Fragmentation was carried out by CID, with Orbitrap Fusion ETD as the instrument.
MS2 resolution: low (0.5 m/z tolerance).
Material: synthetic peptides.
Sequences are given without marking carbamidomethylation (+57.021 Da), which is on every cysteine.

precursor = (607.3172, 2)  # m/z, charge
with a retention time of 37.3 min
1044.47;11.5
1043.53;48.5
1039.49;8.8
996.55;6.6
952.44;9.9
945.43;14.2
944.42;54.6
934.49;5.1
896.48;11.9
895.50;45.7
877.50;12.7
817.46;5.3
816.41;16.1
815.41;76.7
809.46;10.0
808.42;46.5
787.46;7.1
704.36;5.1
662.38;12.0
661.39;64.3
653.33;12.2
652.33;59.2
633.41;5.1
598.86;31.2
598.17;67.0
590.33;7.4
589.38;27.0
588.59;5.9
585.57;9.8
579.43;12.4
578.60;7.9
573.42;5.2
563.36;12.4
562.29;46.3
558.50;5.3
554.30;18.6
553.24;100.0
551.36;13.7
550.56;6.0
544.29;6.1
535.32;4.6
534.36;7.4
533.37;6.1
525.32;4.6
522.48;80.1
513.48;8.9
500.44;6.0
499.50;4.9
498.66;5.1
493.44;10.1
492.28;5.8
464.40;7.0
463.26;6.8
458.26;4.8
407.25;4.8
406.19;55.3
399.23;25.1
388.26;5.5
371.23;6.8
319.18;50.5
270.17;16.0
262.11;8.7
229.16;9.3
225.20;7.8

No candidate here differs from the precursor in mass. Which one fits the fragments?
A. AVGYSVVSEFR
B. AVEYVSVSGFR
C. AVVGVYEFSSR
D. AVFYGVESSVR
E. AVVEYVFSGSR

E, that is, AVVEYVFSGSR. b and y ions with a match: 5 for A, 6 for B, 8 for C, 4 for D and 17 for E.

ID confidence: 99%
Marked peaks: {"553.24": "y(5)", "522.48": "y(9) 2+", "815.41": "y(7)", "598.17": "parent-H2O 2+", "661.39": "b(6)", "652.33": "y(6)", "406.19": "y(4)", "944.42": "y(8)", "319.18": "y(3)", "1043.53": "y(9)", "808.42": "b(7)", "562.29": "b(5)", "895.50": "b(8)", "399.23": "b(4)", "554.30": "y(5) isotope", "816.41": "y(7) isotope", "270.17": "b(3)", "945.43": "y(8) isotope", "877.50": "b(8)-H2O", "563.36": "b(5) isotope", "653.33": "y(6) isotope", "662.38": "b(6) isotope", "896.48": "b(8) isotope", "1044.47": "y(9) isotope", "809.46": "b(7) isotope", "952.44": "b(9)", "513.48": "y(9)-H2O 2+", "1039.49": "b(10)", "262.11": "y(2)", "534.36": "a(5)", "371.23": "a(4)", "544.29": "b(5)-H2O", "388.26": "y(4)-H2O", "934.49": "b(9)-H2O", "633.41": "a(6)", "407.25": "y(4) isotope"}